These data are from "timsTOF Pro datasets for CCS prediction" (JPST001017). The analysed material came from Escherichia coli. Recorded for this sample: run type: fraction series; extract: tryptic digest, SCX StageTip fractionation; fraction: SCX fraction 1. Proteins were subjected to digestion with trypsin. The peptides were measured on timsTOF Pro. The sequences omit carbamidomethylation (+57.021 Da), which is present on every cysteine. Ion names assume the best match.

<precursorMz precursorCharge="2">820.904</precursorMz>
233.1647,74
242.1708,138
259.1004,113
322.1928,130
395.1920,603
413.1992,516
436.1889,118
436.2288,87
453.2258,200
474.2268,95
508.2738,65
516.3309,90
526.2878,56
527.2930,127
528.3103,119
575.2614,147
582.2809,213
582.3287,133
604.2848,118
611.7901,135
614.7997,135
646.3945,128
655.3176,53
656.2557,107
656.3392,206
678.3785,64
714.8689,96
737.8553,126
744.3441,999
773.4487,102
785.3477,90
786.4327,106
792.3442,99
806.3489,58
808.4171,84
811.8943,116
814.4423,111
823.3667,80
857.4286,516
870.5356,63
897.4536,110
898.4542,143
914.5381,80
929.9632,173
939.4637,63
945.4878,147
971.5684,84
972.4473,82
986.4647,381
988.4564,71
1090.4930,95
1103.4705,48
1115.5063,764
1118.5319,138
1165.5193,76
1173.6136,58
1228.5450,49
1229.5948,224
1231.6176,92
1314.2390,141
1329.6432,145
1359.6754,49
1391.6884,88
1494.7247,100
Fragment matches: y5 744.3441; y8 1115.5063; b4-H2O 395.1920; y6 857.4286; b4 413.1992; y7 986.4647; y3 453.2258; y10 1329.6432; y9 2+ 614.7997; prec-H2O 2+ 811.8943; b8 897.4536; b5-H2O 508.2738; b5 526.2878; b6 655.3176
Rank 1: [Gln->pyro-Glu]-QSLTLEELYQMFR, very high, 99%
Modified residues: cyclisation to pyroglutamate on the N-terminus
Theoretical neutral mass: 1639.7916 Da
Species: Escherichia coli